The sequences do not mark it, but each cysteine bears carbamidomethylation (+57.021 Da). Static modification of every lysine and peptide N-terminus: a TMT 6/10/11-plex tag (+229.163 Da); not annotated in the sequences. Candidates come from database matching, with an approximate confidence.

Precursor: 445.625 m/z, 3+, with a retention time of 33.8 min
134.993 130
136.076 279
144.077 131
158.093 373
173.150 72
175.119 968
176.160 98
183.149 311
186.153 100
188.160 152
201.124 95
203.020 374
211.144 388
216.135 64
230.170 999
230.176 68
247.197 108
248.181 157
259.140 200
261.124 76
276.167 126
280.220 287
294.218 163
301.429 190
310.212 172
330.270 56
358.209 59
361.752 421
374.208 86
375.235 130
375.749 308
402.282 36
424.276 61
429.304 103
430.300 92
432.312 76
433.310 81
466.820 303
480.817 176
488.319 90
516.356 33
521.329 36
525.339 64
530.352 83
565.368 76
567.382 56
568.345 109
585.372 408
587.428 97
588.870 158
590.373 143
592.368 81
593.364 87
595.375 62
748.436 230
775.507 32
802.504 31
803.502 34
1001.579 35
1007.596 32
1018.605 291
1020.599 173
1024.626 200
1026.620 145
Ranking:
1) KYPLVTR: 99%
Cleavages seen: 6 of 6
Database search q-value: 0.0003
Neutral mass: 1333.853 Da
Stretches of unproven order: none
Explained peaks: immonium Y at 136.076, y1-NH3 at 158.093, y1 at 175.119, cleaved tag at 230.170, y2-NH3 at 259.140, y2 at 276.167, b1²⁺ at 294.218, int PLV at 310.212, y3-NH3 at 358.209, int YPL at 374.208, y3 at 375.235, b2²⁺ at 375.749, b3²⁺ at 424.276, b4²⁺ at 480.817, y4 at 488.319, b5²⁺ at 530.352, y5-NH3 at 568.345, y5 at 585.372, b1 at 587.428, y6 at 748.436

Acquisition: The sample was taken from Mus musculus. Experimental condition: run type: fraction series; material: hippocampus; time: 12 months of age; extract: RIPA-insoluble fraction (8 M urea, 2% SDS); tmt mix: wild type and N40K transgenic; fraction: 32. Digestion enzyme: trypsin. The spectra come from Q Exactive HF, and fragmentation was by HCD.